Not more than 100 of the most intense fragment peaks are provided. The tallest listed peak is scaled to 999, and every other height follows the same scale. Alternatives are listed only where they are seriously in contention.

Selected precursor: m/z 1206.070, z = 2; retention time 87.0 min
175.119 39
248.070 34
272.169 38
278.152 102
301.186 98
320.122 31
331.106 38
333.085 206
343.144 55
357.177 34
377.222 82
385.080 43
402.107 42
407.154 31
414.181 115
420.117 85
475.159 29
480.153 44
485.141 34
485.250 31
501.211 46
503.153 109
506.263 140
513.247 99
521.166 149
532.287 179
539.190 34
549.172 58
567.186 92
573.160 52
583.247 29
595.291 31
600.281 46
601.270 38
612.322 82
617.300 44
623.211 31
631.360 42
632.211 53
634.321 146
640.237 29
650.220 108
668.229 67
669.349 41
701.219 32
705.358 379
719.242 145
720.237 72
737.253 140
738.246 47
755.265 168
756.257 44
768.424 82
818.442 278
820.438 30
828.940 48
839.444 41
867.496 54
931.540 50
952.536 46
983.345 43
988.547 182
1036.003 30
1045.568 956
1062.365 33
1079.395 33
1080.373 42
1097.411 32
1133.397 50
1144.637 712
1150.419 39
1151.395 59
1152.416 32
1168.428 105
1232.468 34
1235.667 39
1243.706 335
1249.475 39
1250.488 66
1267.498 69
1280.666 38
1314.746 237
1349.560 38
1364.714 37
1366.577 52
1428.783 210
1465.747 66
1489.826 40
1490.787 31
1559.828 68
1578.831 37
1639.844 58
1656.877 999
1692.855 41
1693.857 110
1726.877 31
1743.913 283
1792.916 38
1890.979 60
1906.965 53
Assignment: TSC[Carbamidomethyl]GDFSPMNAVVGGIIAQEVMK
Assignment confidence: 99%
Formula: C102H167N27O34S3 | Intensity explained: 73% | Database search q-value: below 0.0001 | Taxon: Nasonia vitripennis | Neutral mass: 2410.125 Da | Stretches of unproven order: T1-D5, G15-I16, M22-K23
Interpreted peaks: internal SC[Carbamidomethyl] (248.07) | y2 (278.15) | internal GDF (320.12) | b3-H2O (331.11) | internal C[Carbamidomethyl]GD (333.09) | internal PMN (343.14) | internal QEV (357.18) | y3 (377.22) | internal GDFS (407.15) | internal PMNA (414.18) | internal SC[Carbamidomethyl]GD (420.12) | internal C[Carbamidomethyl]GDF (480.15) | b5-H2O (503.15) | y4 (506.26) | internal PMNAV (513.25) | b5 (521.17) | y5-NH3 (617.30) | y5 (634.32) | a6 (640.24) | b6-H2O (650.22) | b6 (668.23) | y6 (705.36) | b7-H2O (737.25) | b7 (755.27) | y7 (818.44) | y16-NH3 2+ (820.44) | y16 2+ (828.94) | y9 (988.55) | y10 (1045.57) | b10-H2O (1079.40) | b10-NH3 (1080.37) | b10 (1097.41) | y11 (1144.64) | b11-H2O (1150.42) | b11 (1168.43) | y12 (1243.71) | b12-NH3 (1250.49) | b12 (1267.50) | y13 (1314.75) | b13-NH3 (1349.56) | b13 (1366.58) | y14 (1428.78) | y15 (1559.83) | y16-NH3 (1639.84) | y16 (1656.88) | y17-NH3 (1726.88) | y17 (1743.91) | y18 (1890.98)

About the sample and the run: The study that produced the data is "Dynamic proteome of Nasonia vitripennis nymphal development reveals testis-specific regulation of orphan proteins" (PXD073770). The origin of the sample is Nasonia vitripennis. Proteolysis was carried out with trypsin. For these measurements the instrument was Q Exactive HF.